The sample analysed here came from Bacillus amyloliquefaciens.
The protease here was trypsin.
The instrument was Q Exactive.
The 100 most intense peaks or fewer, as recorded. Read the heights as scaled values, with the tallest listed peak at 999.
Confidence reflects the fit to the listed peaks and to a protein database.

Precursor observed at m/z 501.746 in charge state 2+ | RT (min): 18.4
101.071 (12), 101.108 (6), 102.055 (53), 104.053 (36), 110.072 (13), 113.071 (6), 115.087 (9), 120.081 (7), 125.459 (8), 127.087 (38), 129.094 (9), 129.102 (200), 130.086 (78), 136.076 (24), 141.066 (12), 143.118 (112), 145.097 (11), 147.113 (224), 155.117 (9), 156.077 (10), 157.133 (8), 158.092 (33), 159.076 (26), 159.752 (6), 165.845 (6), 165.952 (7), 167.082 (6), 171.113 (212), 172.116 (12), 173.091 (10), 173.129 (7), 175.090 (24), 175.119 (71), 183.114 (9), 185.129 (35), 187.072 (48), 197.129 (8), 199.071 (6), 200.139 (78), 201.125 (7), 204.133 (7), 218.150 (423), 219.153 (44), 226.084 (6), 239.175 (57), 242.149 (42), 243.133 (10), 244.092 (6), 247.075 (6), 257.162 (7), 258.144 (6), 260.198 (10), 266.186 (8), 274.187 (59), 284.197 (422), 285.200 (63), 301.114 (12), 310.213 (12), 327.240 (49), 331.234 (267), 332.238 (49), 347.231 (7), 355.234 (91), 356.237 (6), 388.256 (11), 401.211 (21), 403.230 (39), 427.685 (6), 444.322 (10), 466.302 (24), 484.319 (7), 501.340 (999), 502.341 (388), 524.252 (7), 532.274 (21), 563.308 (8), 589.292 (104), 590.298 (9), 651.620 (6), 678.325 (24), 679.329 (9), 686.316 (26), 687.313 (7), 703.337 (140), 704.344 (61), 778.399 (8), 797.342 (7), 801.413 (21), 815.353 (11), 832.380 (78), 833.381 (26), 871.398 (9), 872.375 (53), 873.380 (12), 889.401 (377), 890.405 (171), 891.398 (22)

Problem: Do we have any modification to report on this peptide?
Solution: No modifications to list.

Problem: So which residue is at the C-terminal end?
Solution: R, arginine.

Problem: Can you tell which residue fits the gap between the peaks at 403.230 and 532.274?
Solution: Here the gap is 129.044, a match for glutamate (E) with its residue mass of 129.043.

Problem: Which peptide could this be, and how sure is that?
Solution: IGENGEEVR, very strong

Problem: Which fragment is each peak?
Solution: 102.055 immonium E, 143.118 a2, 158.092 y1-NH3, 171.113 b2, 172.116 b2 isotope, 175.119 y1, 257.162 y2-NH3, 274.187 y2, 301.114 int. GEN, 403.230 y3, 532.274 y4, 589.292 y5, 590.298 y5 isotope, 686.316 y6-NH3, 687.313 y6-NH3 isotope, 703.337 y6, 704.344 y6 isotope, 815.353 y7-NH3, 832.380 y7, 833.381 y7 isotope, 871.398 y8-H2O, 872.375 y8-NH3, 873.380 y8-NH3 isotope, 889.401 y8, 890.405 y8 isotope

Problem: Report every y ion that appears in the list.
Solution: y1, y2, y3, y4, y5, y6, y7 and y8.

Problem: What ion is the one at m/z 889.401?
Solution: m/z 889.401 is identified as y8, representing the last 8 residues (GENGEEVR), charge 1+.

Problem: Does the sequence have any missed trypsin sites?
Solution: No, none.